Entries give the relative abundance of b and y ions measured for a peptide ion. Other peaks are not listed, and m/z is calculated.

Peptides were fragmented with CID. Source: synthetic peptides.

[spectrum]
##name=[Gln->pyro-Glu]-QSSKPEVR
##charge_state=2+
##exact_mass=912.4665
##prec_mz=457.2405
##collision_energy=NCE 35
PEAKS
175.119(40) y1
274.187(120) y2
314.692(20) y5²⁺
358.208(30) y6²⁺
403.230(30) y3
414.198(50) b4
500.283(999) y4
511.251(10) b5
640.294(50) b6
739.362(20) b7

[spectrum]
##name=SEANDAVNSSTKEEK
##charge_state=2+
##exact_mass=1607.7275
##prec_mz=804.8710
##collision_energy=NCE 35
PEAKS
276.155(110) y2
288.119(80) b3
402.162(20) b4
405.198(110) y3
517.189(20) b5
546.780(20) y10²⁺
588.226(50) b6
602.776(10) b12²⁺
604.294(240) y11²⁺
634.341(20) y5
661.315(310) y12²⁺
687.294(220) b7
696.834(919) y13²⁺
731.818(50) b14²⁺
761.355(30) y14²⁺
888.369(10) b9
922.448(999) y8
1021.516(20) y9
1092.553(10) y10
1204.544(130) b12
1207.580(170) y11
1321.623(110) y12
1333.587(150) b13
1392.660(20) y13
1462.629(200) b14

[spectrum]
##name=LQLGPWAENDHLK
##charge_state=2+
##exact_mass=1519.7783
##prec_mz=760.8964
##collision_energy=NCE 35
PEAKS
242.150(97) b2
260.197(14) y2
355.234(69) b3
397.256(55) y3
412.255(69) b4
413.706(28) y7²⁺
506.746(28) y8²⁺
509.308(14) b5
512.283(55) y4
555.272(166) y9²⁺
583.783(153) y10²⁺
626.326(97) y5
631.302(125) b11²⁺
640.325(999) y11²⁺
687.844(111) b12²⁺
695.388(153) b6
704.354(166) y12²⁺
755.368(42) y6
826.405(180) y7
895.467(55) b8
1009.510(42) b9
1012.485(55) y8
1109.537(416) y9
1124.537(69) b10
1166.559(527) y10
1261.596(55) b11
1279.643(278) y11
1374.680(42) b12

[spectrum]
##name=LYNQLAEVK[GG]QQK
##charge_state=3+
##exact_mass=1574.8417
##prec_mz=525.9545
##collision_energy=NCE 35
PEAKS
275.171(10) y2
277.155(140) b2
323.188(30) y4²⁺
372.722(100) y5²⁺
391.198(20) b3
403.230(70) y3
437.243(60) y6²⁺
472.762(110) y7²⁺
519.256(50) b4
587.317(10) b9²⁺
593.333(90) y9²⁺
632.340(80) b5
645.368(130) y4
650.354(999) y10²⁺
651.346(659) b10²⁺
703.377(50) b6
715.375(20) b11²⁺
731.886(290) y11²⁺
744.436(70) y5
832.420(60) b7
873.479(50) y6
931.488(20) b8
944.516(30) y7
1057.600(20) y8

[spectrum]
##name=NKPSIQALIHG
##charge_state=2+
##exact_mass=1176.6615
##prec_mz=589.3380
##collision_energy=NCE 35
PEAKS
213.098(50) y2
243.145(80) b2
326.182(30) y3
426.751(20) b8²⁺
427.230(10) b4
439.266(20) y4
468.269(60) y9²⁺
510.303(40) y5
532.317(50) y10²⁺
540.314(20) b5
551.822(180) b10²⁺
638.362(30) y6
668.373(20) b6
739.410(20) b7
751.446(20) y7
838.478(20) y8
852.494(30) b8
935.531(999) y9
965.578(120) b9

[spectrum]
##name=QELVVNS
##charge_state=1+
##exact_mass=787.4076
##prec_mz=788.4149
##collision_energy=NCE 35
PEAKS
258.108(90) b2
319.161(90) y3
371.193(330) b3
418.230(100) y4
470.261(759) b4
531.314(180) y5
569.329(999) b5
660.356(30) y6
683.372(549) b6

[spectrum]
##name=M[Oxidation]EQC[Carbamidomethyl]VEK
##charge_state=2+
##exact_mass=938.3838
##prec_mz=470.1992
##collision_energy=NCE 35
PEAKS
147.113(285) y1
276.155(482) y2
277.085(428) b2
332.160(54) y5²⁺
375.224(268) y3
396.681(89) y6²⁺
405.144(410) b3
535.254(696) y4
565.174(107) b4
663.313(999) y5
664.243(500) b5
792.356(303) y6
793.286(518) b6

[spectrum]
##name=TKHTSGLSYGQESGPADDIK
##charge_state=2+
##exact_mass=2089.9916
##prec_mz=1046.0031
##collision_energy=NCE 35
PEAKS
367.209(10) b3
375.224(80) y3
468.257(30) b4
490.251(20) y4
555.289(30) b5
612.310(10) b6
640.294(10) y12²⁺
658.341(80) y6
688.826(40) b13²⁺
715.362(120) y7
725.394(170) b7
765.863(10) b15²⁺
768.862(20) y15²⁺
801.381(40) b16²⁺
802.394(270) y8
812.426(90) b8
858.895(60) b17²⁺
862.902(10) y17²⁺
916.408(769) b18²⁺
931.437(999) y9
972.950(310) b19²⁺
975.489(200) b9
995.479(60) y19²⁺
1032.511(60) b10
1059.495(20) y10
1116.517(290) y11
1160.569(130) b11
1279.580(200) y12
1289.612(220) b12
1366.612(400) y13
1376.644(130) b13
1433.666(100) b14
1479.696(50) y14
1530.718(10) b15
1536.718(160) y15
1601.755(60) b16
1623.750(190) y16
1716.782(150) b17
1724.797(170) y17
1831.809(200) b18
1861.856(20) y18

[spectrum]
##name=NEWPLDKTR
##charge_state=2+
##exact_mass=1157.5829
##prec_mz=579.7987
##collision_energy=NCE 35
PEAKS
175.119(10) y1
244.093(100) b2
276.167(20) y2
365.216(40) y6²⁺
404.262(120) y3
430.172(340) b3
458.256(709) y7²⁺
519.289(40) y4
522.777(50) y8²⁺
527.225(20) b4
632.373(40) y5
729.425(999) y6
755.336(30) b6
915.505(230) y7
984.479(10) b8

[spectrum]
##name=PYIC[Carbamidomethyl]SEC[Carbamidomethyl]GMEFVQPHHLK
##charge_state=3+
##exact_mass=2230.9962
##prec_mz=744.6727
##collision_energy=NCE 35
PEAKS
260.197(30) y2
261.123(170) b2
316.187(50) y5²⁺
374.207(100) b3
380.217(20) y6²⁺
397.256(90) y3
429.751(30) y7²⁺
503.285(80) y8²⁺
534.315(190) y4
567.806(40) y9²⁺
621.270(50) b5
631.367(440) y5
633.327(100) y10²⁺
661.837(60) y11²⁺
750.313(20) b6
759.426(90) y6
806.374(130) y13²⁺
849.890(110) y14²⁺
858.494(160) y7
910.343(50) b7
918.381(70) b15²⁺
929.905(729) y15²⁺
967.365(90) b8
986.447(999) y16²⁺
1005.563(70) y8
1043.453(120) b17²⁺
1067.979(170) y17²⁺
1098.405(90) b9
1134.605(30) y9
1227.448(130) b10
1374.516(40) b11
1601.643(10) b13

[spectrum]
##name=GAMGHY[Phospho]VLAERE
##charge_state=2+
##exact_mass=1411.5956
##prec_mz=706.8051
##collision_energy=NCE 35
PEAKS
260.106(40) b3
304.162(200) y2
358.701(80) y6²⁺
398.646(10) b7²⁺
433.204(240) y3
454.187(230) b5
455.188(70) b8²⁺
480.215(60) y7²⁺
490.707(30) b9²⁺
504.241(420) y4
548.745(639) y8²⁺
555.228(70) b10²⁺
577.255(649) y9²⁺
617.325(390) y5
633.279(579) b11²⁺
642.776(589) y10²⁺
678.294(140) y11²⁺
697.216(999) b6
716.394(260) y6
796.285(180) b7
909.369(310) b8
959.423(529) y7
980.406(140) b9
1096.482(80) y8
1109.449(100) b10
1153.504(280) y9
1284.544(20) y10

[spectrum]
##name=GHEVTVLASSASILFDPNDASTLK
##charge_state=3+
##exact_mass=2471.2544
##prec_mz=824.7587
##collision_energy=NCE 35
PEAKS
324.130(10) b3
361.245(30) y3
423.199(30) b4
448.277(70) y4
480.735(20) y9²⁺
519.314(30) y5
526.772(30) b11²⁺
554.269(10) y10²⁺
570.288(40) b12²⁺
610.812(60) y11²⁺
623.315(20) b6
626.830(150) b13²⁺
634.341(110) y6
667.354(30) y12²⁺
683.372(400) b14²⁺
710.870(30) y13²⁺
736.399(50) b7
748.384(410) y7
756.906(420) b15²⁺
789.904(50) y15²⁺
807.436(260) b8
814.420(529) b16²⁺
845.436(470) y8
894.468(40) b9
919.968(50) b18²⁺
925.481(40) y18²⁺
960.463(819) y9
975.015(20) y19²⁺
977.481(30) b19²⁺
981.500(30) b10
1013.000(160) b20²⁺
1025.539(20) y20²⁺
1052.537(20) b11
1056.516(150) b21²⁺
1107.040(60) b22²⁺
1107.532(999) y10
1139.569(40) b12
1163.582(410) b23²⁺
1220.616(320) y11
1252.653(30) b13
1365.737(20) b14
1491.769(10) y14
1627.833(20) b16